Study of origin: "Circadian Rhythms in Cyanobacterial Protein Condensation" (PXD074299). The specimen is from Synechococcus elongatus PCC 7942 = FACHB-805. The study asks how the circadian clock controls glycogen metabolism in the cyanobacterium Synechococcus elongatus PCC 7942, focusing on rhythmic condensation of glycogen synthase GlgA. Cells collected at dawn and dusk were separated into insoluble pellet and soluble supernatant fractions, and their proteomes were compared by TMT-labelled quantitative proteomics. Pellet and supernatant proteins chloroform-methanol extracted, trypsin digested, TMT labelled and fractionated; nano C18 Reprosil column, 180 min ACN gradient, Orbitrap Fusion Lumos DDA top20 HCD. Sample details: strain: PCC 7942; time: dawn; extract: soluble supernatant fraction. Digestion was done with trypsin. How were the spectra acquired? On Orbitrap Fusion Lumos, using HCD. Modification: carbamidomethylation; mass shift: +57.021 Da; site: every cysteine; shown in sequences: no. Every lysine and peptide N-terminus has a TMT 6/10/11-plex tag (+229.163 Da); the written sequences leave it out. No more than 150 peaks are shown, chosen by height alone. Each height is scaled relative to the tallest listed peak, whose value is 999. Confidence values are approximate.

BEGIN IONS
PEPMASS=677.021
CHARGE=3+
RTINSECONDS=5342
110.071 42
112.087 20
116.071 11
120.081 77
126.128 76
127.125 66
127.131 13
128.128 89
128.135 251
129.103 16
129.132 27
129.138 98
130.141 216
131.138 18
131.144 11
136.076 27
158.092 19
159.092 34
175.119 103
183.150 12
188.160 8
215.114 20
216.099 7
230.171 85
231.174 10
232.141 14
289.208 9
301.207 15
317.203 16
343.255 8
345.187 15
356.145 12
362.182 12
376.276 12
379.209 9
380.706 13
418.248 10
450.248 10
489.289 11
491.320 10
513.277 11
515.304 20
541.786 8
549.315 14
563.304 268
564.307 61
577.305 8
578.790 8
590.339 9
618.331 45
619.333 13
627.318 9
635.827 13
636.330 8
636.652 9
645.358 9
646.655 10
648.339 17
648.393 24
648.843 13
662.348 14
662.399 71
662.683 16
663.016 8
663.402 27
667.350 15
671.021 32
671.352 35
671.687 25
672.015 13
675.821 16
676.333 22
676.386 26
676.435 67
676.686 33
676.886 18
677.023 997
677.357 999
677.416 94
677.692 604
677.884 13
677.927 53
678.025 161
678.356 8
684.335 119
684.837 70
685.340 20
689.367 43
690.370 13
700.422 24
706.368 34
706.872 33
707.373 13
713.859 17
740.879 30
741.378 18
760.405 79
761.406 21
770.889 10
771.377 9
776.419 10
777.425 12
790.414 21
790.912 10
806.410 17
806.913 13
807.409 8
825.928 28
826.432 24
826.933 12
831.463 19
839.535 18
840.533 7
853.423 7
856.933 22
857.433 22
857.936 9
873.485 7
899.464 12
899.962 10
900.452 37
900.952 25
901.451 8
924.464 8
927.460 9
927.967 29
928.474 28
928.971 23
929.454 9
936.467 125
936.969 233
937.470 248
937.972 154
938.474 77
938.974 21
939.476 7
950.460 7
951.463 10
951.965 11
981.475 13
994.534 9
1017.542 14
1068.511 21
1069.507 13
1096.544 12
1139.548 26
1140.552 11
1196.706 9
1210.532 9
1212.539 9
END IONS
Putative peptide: STAEAAIASGAADLVAFGR, carrying a sodium ion in place of a proton (+21.982 Da) at an undetermined site
Confidence in the match: very likely
Could also be: nothing close
Precursor neutral mass: 2028.041 Da
Annotation: imm(R-NH3) = 112.09, imm(F) = 120.08, reporter ion = 126.13, reporter ion = 127.13, reporter ion = 127.13, reporter ion = 128.13, reporter ion = 128.14, reporter ion = 129.13, reporter ion = 129.14, reporter ion = 130.14, reporter ion = 131.14, reporter ion = 131.14, y_1-NH3 = 158.09, y_1 = 175.12, y_2-NH3 = 215.11, internal-ASG = 216.10, tag ion = 230.17, tag ion 13C = 231.17, y_2 = 232.14, a_1 = 289.21, b_1 = 317.20, y_3-NH3 = 362.18, y_3 = 379.21, b_2 = 418.25, y_4 = 450.25, b_3 = 489.29, y_5 = 549.32, y_12++ = 578.79, a_4 = 590.34, b_4 = 618.33, b_4 13C = 619.33, y_6 = 662.40, y_6 13C = 663.40, precursor-H2O+++ = 671.02, precursor-H2O+++ 13C = 671.35, precursor-H2O+++ 13C2 = 671.69, precursor-H2O+++ 13C3 = 672.02, precursor+++ = 677.02, precursor+++ 13C = 677.36, precursor+++ 13C2 = 677.69, precursor+++ 13C3 = 678.03, b_5 = 689.37, b_5 13C = 690.37, y_15++ = 706.37, y_15++ 13C = 706.87, y_15++ 13C2 = 707.37, b_6 = 760.41, b_6 13C = 761.41, y_16++ = 770.89, y_17++ = 806.41, y_17++ 13C = 806.91, y_17++ 13C2 = 807.41, y_8-NH3 = 853.42, y_18++ = 856.93, y_18++ 13C = 857.43, y_18++ 13C2 = 857.94, b_7 = 873.49, y_9-NH3 = 924.46, y_10-NH3 = 981.48, y_11-NH3 = 1068.51, y_11-NH3 13C = 1069.51, y_12-NH3 = 1139.55, y_12-NH3 13C = 1140.55